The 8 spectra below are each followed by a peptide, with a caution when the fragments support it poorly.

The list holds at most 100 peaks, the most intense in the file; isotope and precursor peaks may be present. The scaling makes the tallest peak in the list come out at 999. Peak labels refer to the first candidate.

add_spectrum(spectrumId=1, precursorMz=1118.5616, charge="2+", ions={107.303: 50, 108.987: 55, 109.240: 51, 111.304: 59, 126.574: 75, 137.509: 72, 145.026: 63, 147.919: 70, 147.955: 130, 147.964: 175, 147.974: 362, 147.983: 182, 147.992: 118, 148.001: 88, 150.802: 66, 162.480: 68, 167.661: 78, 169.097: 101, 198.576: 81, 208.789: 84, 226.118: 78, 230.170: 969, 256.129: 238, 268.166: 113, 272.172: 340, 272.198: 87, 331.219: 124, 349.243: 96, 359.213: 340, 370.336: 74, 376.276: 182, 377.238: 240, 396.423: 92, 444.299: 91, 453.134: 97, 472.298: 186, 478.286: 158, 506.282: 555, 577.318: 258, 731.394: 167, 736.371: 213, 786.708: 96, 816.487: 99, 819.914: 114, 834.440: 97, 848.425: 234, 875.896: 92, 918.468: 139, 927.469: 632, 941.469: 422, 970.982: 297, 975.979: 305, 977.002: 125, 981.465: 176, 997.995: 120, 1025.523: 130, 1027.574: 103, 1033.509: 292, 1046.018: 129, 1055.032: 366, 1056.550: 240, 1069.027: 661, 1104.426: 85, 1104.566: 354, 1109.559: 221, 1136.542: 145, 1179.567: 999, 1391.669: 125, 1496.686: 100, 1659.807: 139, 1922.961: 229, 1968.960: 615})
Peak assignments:
y2: 272.172
y8: 981.465
y10: 1179.567
b1: 377.238
b2: 506.282
b3: 577.318
b5: 731.394
b8: 1056.550
a1: 349.243
a2: 478.286
parent-NH3++: 1109.559
internal-APG: 226.118
internal-PGL: 268.166
tag ion: 230.170
Peptide call: (+229.16)-FEAPGLPDPTPQPEEEPR as its M+1 isotope 85%
Chemical formula: C97[13C]4H152N23[15N]O33
Precursor neutral mass: 2235.109 Da (M+1 peak)
Order taken from the database: P4-G5, L6-D8, P9-T10, P11-E16, P17-R18

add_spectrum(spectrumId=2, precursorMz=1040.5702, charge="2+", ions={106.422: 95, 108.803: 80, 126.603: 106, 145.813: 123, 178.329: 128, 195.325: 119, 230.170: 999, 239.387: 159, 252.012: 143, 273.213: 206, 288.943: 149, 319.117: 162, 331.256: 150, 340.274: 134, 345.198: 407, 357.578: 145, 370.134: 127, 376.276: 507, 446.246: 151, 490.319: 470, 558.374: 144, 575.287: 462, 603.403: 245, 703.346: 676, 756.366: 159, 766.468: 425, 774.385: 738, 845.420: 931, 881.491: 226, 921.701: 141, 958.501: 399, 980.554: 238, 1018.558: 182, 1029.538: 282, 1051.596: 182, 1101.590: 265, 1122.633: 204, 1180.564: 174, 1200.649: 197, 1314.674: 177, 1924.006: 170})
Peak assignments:
y1: 376.276
y2: 490.319
y3: 603.403
y4: 766.468
y5: 881.491
y6: 980.554
y7: 1051.596
y8: 1122.633
b1: 345.198
b2: 446.246
b3: 575.287
b4: 703.346
b5: 774.385
b6: 845.420
b7: 958.501
b8: 1029.538
b11: 1314.674
b5-H2O: 756.366
tag ion: 230.170
Peptide call: (+229.16)-DTEQAALAAVDYINK(+229.16) 99%
Chemical formula: C86[13C]8H152N20[15N]2O30
Protein's organism: Bos taurus
Precursor neutral mass: 2079.126 Da
Order taken from the database: none

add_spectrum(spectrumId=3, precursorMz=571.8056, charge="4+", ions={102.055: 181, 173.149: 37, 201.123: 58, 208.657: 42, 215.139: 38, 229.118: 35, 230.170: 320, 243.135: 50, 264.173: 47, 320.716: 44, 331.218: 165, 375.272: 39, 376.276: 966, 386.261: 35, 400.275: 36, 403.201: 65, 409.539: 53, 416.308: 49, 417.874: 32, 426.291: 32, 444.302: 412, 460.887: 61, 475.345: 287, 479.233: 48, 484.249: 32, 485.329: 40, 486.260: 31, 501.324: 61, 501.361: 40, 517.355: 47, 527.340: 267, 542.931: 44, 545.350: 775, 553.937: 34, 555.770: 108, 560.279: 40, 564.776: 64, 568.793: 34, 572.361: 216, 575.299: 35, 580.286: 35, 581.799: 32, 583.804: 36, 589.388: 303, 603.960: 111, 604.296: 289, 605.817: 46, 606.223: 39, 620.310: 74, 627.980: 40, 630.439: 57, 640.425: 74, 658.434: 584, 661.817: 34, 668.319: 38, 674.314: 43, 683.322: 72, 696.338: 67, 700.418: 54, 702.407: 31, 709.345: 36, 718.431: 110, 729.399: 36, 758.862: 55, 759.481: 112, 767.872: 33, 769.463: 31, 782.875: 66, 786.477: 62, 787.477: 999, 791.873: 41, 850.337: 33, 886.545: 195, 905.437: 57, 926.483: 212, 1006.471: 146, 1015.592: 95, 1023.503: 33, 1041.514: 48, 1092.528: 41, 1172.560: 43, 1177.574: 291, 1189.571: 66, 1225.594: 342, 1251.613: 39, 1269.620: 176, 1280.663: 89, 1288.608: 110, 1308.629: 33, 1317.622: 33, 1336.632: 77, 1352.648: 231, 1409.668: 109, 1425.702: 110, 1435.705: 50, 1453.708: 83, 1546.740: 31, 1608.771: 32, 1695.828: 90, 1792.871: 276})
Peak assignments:
y1: 376.276
y2: 475.345
y3: 589.388
y4: 718.431
y8: 1172.560
y9: 1269.620
b1: 331.218
b2: 444.302
b3: 545.350
b4: 658.434
b5: 787.477
b6: 886.545
b7: 1015.592
b10: 1352.648
b13: 1695.828
y4-H2O: 700.418
y9-H2O: 1251.613
y12-H2O: 1608.771
b2-H2O: 426.291
b3-H2O: 527.340
b4-H2O: 640.425
b5-H2O: 769.463
a2: 416.308
a3: 517.355
a4: 630.439
a5: 759.481
internal-EV-CO: 201.123
internal-IT: 215.139
internal-EV: 229.118
internal-LE: 243.135
imm. E: 102.055
tag ion: 230.170
Peptide call: (+229.16)-TITLEVEPSDTIENVK(+229.16) plus a calcium ion in place of two protons (+37.947 Da), site not determined 90%
Precursor neutral mass: 2283.193 Da

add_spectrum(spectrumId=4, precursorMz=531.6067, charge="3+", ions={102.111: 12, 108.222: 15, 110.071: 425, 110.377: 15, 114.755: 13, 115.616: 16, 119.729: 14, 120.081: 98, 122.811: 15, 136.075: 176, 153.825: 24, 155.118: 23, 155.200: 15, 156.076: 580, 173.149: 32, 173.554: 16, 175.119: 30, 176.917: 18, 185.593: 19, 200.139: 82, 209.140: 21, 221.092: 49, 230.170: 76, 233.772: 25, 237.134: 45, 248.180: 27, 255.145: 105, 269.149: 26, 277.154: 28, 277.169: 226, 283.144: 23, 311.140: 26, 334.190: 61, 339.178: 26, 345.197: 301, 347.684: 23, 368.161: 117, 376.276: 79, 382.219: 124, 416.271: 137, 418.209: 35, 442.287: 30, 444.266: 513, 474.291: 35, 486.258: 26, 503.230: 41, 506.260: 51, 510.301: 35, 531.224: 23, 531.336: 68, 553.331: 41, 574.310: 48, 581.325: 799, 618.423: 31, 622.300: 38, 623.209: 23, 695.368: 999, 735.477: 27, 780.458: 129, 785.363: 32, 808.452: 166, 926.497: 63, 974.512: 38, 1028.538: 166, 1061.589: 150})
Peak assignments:
y1: 156.076
y2: 255.145
y3: 418.209
y4++: 283.144
y5: 622.300
y6: 785.363
b1: 345.197
b2: 444.266
b3: 581.325
b4: 695.368
b5: 808.452
b6++: 486.258
b7: 1028.538
y2-H2O: 237.134
b7-NH3++: 506.260
a2: 416.271
a3: 553.331
a5: 780.458
internal-YG: 221.092
internal-IY: 277.154
internal-FY: 311.140
internal-YGF: 368.161
internal-YGFY: 531.224
imm. H: 110.071
imm. F: 120.081
imm. Y: 136.075
tag ion: 230.170
Peptide call: (+229.16)-DVHNIYGFYVH 99%
Chemical formula: C73[13C]4H106N17[15N]O19
Protein's organism: Canis lupus
Precursor neutral mass: 1591.798 Da
Order taken from the database: none

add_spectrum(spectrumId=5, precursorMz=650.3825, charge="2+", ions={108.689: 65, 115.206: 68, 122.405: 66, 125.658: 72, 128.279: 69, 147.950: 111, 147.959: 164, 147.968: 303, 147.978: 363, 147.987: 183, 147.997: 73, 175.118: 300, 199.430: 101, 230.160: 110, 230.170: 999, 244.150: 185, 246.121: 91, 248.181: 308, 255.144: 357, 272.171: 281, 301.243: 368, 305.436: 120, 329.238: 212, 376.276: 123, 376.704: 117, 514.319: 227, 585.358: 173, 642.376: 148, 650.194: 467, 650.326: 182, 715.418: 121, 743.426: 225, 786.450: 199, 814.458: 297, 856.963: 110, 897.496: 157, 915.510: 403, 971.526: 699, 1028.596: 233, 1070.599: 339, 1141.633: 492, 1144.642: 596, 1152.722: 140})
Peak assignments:
y1: 175.118
y2: 272.171
y8: 786.450
y10: 971.526
b1: 329.238
b3: 514.319
b4: 585.358
b5: 642.376
b6: 743.426
b7: 814.458
b8: 915.510
b9: 1028.596
y2-NH3: 255.144
b8-H2O: 897.496
a1: 301.243
tag ion: 230.170
Peptide call: (+229.16)-VGQAGTATLPR 99%
Chemical formula: C53[13C]4H99N16[15N]O17
Protein's organism: Canis lupus
Precursor neutral mass: 1298.750 Da
Order taken from the database: G2-Q3

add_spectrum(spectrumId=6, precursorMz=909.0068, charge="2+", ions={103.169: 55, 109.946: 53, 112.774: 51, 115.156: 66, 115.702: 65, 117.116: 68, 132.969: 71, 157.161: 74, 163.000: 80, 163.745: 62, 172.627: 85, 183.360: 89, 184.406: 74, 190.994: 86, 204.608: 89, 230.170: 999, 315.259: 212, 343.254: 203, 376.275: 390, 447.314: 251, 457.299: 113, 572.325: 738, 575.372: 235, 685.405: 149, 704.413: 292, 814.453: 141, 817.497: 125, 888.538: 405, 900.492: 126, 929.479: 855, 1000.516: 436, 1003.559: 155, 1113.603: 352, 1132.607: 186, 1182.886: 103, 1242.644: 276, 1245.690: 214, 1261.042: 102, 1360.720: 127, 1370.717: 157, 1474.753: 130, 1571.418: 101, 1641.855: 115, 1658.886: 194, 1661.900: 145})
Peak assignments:
y1: 376.275
y2: 447.314
y3: 575.372
y4: 704.413
y5: 817.497
y6: 888.538
y7: 1003.559
y8: 1132.607
y9: 1245.690
y10: 1360.720
y11: 1474.753
b1: 343.254
b2: 457.299
b3: 572.325
b4: 685.405
b5: 814.453
b6: 929.479
b7: 1000.516
b8: 1113.603
b9: 1242.644
b10: 1370.717
a1: 315.259
parent-NH3++: 900.492
tag ion: 230.170
Peptide call: (+229.16)-LNDLEDALQ(+0.98)QAK(+229.16) 99%
Chemical formula: C73[13C]8H135N17[15N]2O27
Protein's organism: Homo sapiens
Precursor neutral mass: 1815.999 Da
Order taken from the database: none

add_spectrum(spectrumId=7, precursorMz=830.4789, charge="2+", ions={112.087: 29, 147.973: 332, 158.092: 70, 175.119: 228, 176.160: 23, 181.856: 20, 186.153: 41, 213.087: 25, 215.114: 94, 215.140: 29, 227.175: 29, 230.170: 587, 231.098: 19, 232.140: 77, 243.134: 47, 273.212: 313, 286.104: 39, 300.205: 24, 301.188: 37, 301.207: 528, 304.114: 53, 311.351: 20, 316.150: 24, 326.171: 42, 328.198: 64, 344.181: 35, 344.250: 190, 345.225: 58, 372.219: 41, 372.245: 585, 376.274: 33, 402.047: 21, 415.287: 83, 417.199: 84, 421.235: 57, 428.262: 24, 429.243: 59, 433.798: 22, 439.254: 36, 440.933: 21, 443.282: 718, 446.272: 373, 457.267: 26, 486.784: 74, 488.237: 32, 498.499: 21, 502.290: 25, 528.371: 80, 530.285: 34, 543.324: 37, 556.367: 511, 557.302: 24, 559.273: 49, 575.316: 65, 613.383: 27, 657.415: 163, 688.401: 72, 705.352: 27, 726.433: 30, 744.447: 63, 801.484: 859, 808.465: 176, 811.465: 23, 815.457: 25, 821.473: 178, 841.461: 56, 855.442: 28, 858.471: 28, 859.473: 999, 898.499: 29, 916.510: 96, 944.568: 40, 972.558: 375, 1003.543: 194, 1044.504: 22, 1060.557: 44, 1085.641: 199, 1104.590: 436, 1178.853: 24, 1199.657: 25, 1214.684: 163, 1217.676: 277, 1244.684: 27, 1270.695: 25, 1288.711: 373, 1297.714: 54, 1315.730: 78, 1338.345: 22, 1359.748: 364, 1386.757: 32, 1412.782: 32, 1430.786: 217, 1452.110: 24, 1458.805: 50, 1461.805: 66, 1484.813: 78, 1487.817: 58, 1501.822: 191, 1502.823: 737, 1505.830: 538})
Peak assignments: none made
Peptide call: no confident match
Precursor neutral mass: 1658.943 Da

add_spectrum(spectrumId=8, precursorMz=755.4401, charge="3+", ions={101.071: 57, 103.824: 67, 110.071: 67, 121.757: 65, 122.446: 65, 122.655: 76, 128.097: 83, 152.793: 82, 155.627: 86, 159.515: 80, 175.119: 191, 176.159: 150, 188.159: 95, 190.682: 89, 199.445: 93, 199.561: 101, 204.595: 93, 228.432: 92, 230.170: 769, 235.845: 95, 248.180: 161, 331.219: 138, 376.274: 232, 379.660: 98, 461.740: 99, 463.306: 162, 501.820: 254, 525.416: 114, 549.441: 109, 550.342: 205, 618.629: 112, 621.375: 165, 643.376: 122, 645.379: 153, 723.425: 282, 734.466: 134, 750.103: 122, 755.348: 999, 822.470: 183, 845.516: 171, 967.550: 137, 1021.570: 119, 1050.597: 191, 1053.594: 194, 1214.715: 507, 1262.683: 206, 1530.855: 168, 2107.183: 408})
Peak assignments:
y1: 376.274
y2: 463.306
y3: 550.342
y4: 621.375
y5: 734.466
y8: 1050.597
y10: 1262.683
y14++: 967.550
b1: 331.219
b4: 645.379
b5++: 501.820
b7: 1214.715
b10: 1530.855
b11++: 822.470
imm. Q: 101.071
tag ion: 230.170
Peptide call: (+229.16)-TSVQK(+229.16)PDTSQLASSK(+229.16) 99%
Chemical formula: C89[13C]12H173N22[15N]3O32
Protein's organism: Canis lupus
Precursor neutral mass: 2263.298 Da
Order taken from the database: S2-Q4, P6-D7, T8-Q10

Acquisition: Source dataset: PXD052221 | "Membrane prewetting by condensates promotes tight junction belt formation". The biological source of the sample is Canis lupus familiaris. The peptides result from digestion with trypsin. Which instrument? Orbitrap Fusion Lumos.